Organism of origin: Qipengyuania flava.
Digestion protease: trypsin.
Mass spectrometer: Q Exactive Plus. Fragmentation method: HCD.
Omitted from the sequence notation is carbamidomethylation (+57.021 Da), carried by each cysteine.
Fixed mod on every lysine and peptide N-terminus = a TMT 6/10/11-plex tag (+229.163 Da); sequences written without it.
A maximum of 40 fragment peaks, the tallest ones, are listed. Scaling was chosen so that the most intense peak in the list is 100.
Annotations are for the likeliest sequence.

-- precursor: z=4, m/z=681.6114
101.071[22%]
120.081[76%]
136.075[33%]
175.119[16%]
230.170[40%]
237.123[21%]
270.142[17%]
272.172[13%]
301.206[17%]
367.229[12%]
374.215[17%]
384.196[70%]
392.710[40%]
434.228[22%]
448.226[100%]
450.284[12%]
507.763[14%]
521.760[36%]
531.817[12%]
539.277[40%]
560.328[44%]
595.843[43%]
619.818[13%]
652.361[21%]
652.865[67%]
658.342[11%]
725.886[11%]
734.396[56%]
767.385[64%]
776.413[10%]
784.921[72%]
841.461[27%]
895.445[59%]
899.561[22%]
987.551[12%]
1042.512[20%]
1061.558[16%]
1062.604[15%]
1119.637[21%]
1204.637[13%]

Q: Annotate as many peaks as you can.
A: 175.119 (y1); 272.172 (y2); 899.561 (y7); 450.284 (y7^2+); 531.817 (y8^2+); 1119.637 (y9); 560.328 (y9^2+); 595.843 (y10^2+); 652.865 (y11^2+); 734.396 (y12^2+); 784.921 (y13^2+); 841.461 (y14^2+); 367.229 (b1); 539.277 (b3); 270.142 (b3^2+); 652.361 (b4); 767.385 (b5); 384.196 (b5^2+); 895.445 (b6); 448.226 (b6^2+); 1042.512 (b7); 521.760 (b7^2+); 725.886 (y12-NH3^2+); 776.413 (y13-NH3^2+); 619.818 (b9-H2O^2+); 101.071 (immonium Q); 120.081 (immonium F); 136.075 (immonium Y); 230.170 (intact tag)

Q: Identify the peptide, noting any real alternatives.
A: HGDLDQFLTYNAGYGAAAKPR, high